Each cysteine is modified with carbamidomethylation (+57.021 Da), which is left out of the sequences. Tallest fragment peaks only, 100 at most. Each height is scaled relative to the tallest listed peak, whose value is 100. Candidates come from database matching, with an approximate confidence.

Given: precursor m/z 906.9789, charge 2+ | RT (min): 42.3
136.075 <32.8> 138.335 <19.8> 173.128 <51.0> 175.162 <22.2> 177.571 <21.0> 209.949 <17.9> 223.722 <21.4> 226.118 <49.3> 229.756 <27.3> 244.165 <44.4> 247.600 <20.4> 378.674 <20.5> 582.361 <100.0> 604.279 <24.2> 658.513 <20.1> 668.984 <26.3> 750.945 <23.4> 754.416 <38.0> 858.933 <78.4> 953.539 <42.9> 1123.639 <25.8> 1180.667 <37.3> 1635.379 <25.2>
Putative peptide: FASPTEGAVNGSLPQLPK
Chance of being right: 90%
Modified residues: none
Molecular formula: C81H129N21O26
Monoisotopic mass: 1811.9418 Da
Bond coverage: 6 of 17
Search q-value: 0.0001
From protein: Oxidoreductase, 2OG-Fe(II) oxygenase family protein (TGGT1_290920, S7UPA3)
Order taken from the database: F1-S3, P4-E6, A8-V9, N10-L13, P14-L16, P17-K18
Peak identities: y2 (244.17), y5 (582.36), y15++ (754.42), y9 (953.54), y11 (1123.64), y12 (1180.67)

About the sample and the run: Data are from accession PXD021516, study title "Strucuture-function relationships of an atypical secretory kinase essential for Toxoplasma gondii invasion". Species: Toxoplasma gondii GT1. Toxoplasma gondii tachyzoites with the rhoptry kinase RON13 knocked down were compared with parental parasites. RON4 was immunoprecipitated and analysed by mass spectrometry to study the RON complex. The study aims to show how RON13 affects phosphorylation and invasion. Proteins were proteolysed with trypsin. Which instrument? Q Exactive Plus.